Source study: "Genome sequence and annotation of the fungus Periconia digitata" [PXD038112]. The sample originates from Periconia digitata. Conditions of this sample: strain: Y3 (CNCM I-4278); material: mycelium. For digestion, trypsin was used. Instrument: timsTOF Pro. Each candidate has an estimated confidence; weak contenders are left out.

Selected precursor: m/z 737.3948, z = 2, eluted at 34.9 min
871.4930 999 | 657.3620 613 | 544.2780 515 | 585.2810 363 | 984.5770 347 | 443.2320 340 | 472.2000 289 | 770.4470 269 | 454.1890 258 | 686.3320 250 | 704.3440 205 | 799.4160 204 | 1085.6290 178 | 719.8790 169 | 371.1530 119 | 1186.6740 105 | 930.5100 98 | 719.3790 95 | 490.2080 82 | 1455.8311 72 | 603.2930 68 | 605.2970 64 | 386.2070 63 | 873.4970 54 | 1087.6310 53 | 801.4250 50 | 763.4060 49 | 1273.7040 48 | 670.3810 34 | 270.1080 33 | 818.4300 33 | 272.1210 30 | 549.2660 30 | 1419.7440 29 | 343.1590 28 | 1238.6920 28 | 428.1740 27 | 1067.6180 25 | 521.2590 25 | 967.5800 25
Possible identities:
#1 [+42.0106]-SASTTITLITGPNR	0.99
Formula: C62H108N18O23
Calculated monoisotopic mass: 1472.7835 Da
Protein: Uncharacterized protein (PDIGIT_LOCUS1688, A0A9W4U5R1)
Species: Periconia digitata
What each peak is: 270.11 b_3-H2O | 371.15 b_4-H2O | 386.21 y_3 | 443.23 y_4 | 472.20 b_5-H2O | 490.21 b_5 | 544.28 y_5 | 585.28 b_6-H2O | 603.29 b_6 | 657.36 y_6 | 686.33 b_7-H2O | 704.34 b_7 | 770.45 y_7 | 799.42 b_8-H2O | 871.49 y_8 | 930.51 b_9 | 984.58 y_9 | 1067.62 y_10-H2O | 1085.63 y_10 | 1186.67 y_11 | 1273.70 y_12